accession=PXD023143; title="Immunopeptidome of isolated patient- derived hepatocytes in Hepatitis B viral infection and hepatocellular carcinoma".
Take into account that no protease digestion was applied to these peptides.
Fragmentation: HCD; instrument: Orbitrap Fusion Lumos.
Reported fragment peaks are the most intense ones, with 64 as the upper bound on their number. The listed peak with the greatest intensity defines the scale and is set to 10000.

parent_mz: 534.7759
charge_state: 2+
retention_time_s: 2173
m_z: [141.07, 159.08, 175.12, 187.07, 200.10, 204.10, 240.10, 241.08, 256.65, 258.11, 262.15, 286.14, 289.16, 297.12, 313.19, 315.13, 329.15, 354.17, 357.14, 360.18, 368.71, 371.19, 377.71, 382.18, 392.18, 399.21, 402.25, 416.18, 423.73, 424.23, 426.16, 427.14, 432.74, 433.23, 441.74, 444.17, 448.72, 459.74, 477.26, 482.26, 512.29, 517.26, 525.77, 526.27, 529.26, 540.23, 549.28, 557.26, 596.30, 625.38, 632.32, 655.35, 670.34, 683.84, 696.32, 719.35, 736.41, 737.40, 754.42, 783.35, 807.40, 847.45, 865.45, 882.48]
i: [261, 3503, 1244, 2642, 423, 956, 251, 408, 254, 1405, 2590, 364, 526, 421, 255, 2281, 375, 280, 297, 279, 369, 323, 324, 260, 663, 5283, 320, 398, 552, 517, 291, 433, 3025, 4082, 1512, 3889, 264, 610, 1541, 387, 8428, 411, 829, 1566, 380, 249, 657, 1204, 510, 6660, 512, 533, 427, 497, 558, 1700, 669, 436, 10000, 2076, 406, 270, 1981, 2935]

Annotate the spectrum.
159.08	a2+
175.12	y1+
187.07	b2+
200.10	int. AQ
240.10	int. QE-H2O
256.65	y4++
258.11	int. QE
262.15	y2+
297.12	b3-H2O+
313.19	y5++
315.13	b3+
329.15	int. AQE
368.71	y6-H2O++
371.19	int. QEI
377.71	y6++
382.18	y3-NH3+
399.21	y3+
416.18	a4+
426.16	b4-H2O+
427.14	b4-NH3+
432.74	y7-H2O++
433.23	y7-NH3++
441.74	y7++
444.17	b4+
477.26	y8++
512.29	y4+
525.77	p-H2O++
526.27	p-NH3++
529.26	a5+
540.23	b5-NH3+
557.26	b5+
625.38	y5+
670.34	b6+
736.41	y6-H2O+
754.42	y6+
807.40	b7+
865.45	y7-NH3+
882.48	y7+

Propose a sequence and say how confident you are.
{"DAQEILHSR": 0.99}

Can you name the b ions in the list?
b2, b3, b4, b5, b6 and b7.

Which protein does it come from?
Protein transport protein Sec23A (SEC23A, Q15436), residues 691 to 699.

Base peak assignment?
Ion: y6+. m/z: 754.42. Corresponds to the last 6 residues (EILHSR), charge 1+.

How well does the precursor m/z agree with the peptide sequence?
Calculation gives m/z 534.7753, hence an error of +1.2 ppm.